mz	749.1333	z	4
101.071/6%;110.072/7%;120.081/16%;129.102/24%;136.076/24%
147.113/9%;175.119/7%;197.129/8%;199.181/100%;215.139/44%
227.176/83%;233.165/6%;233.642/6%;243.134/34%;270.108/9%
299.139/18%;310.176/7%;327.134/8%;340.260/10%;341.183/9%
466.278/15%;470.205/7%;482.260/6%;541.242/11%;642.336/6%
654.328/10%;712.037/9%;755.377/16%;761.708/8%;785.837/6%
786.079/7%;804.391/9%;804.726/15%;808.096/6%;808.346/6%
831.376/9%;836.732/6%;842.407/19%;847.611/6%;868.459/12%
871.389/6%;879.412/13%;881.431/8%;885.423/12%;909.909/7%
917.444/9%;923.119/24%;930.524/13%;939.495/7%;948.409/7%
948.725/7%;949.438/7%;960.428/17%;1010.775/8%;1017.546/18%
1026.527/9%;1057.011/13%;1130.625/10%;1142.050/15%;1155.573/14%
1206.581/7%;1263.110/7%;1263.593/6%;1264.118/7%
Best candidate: LLLENGAGINTHSNEFKESALTLAC[Carbamidomethyl]YK, firm, 99%
Molecular formula: C131H209N35O43S
Calculated monoisotopic mass: 2992.4964 Da
Precursor error: +2.6 ppm
Explained intensity: 66%
Cleavages seen: 17 of 26
Stretches of unproven order: G6-A7, G8-I9, N10-F16
Fragment assignments:
H immonium 110.07
F immonium 120.08
y1-18 129.10
Y immonium 136.08
y1 147.11
internal-LT-18 197.13
a2 199.18
internal-LT 215.14
b2 227.18
internal-LE 243.13
y2 310.18
b3 340.26
y3 470.21
y4 541.24
y11^2 642.34
y5 654.33
y6 755.38
y20^3 761.71
y22^3 804.39
y22^3 iso1 804.73
y23^3 842.41
y7 868.46
y24^3 885.42
y25^3 923.12
y8 939.50
y9 1026.53
y18^2 1057.01
y20^2 1142.05
y10 1155.57
y23^2 1263.11

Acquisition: Sample from Homo sapiens. Sample details: strain: HEK293T; medium: DMEM with 10% fetal calf serum and 2 mM glutamine; method: Q Exactive, HCD, label-free. The proteins had been digested by trypsin. Fragmentation mode: HCD.